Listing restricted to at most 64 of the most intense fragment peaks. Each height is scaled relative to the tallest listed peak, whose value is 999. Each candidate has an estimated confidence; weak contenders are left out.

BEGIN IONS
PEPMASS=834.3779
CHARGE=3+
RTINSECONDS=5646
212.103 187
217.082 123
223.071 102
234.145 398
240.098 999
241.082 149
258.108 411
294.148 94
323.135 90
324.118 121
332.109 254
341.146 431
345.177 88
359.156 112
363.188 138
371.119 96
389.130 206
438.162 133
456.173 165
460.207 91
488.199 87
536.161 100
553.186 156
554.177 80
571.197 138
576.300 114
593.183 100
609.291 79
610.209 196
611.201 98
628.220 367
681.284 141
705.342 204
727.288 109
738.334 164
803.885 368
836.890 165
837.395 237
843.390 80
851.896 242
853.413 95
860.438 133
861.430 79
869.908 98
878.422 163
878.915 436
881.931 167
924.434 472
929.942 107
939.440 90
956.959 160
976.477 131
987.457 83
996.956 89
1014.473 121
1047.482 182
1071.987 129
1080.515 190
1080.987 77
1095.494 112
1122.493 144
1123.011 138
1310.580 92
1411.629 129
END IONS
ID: none found
Observed mass: 2500.112 Da

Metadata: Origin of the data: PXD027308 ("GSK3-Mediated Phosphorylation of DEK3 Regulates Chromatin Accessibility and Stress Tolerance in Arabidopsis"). Source species: Arabidopsis thaliana. Sample conditions: material: seedling nuclei; time: 10 days old; genotype: DEK3-GFP wild type; treatment: GFP immunoprecipitation; extract: anti-GFP pull-down of cross-linked nuclear extract. The peptides come from proteins digested with trypsin. Instrument: Q Exactive (fragmentation by HCD).